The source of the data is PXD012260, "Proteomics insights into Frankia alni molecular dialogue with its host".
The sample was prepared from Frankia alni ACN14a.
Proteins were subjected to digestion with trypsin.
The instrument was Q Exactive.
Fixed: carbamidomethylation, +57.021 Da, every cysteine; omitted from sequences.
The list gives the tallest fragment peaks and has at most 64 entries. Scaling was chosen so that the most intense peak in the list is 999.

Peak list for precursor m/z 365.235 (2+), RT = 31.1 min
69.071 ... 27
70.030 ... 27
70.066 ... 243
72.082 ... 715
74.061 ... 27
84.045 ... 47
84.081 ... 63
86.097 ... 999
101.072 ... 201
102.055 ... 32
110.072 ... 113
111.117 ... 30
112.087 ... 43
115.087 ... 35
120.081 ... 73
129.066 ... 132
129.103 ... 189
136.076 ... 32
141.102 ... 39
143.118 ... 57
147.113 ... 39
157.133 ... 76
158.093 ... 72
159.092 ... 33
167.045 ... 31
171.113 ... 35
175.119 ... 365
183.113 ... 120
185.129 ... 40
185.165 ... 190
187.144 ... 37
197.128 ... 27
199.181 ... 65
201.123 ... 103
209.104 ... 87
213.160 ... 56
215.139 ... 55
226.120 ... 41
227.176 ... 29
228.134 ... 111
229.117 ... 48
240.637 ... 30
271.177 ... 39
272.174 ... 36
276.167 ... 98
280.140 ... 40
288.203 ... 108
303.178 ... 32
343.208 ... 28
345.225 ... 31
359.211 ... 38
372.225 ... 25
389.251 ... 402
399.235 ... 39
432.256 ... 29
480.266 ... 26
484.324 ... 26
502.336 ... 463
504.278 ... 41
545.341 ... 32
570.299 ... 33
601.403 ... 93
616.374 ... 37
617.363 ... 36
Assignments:
- imm. V, 72.082
- imm. T, 74.061
- imm. L/I, 86.097
- a2, 101.072
- imm. R-NH3, 112.087
- b2, 129.066
- int. AV-CO, 143.118
- y1-NH3, 158.093
- int. AV, 171.113
- y1, 175.119
- int. VI-CO, 185.165
- int. IT-CO, 187.144
- int. IT-H2O, 197.128
- int. VI, 213.160
- int. IT, 215.139
- b3, 228.134
- y2-NH3, 271.177
- y2, 288.203
- y3-NH3, 372.225
- y3, 389.251
- y4-H2O, 484.324
- y4, 502.336
- y5, 601.403
Proposed sequence: GAVITLR (almost certain)
Formula: C32H60N10O9
Calculated monoisotopic mass: 728.4545 Da
Matched intensity: 65%
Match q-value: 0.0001
Protein: non-specific serine/threonine protein kinase (FRAAL5081, Q0RFM1)
Location: 521-527
Observed mass: 728.455 Da
Order not fixed by the main ion series: G1-A2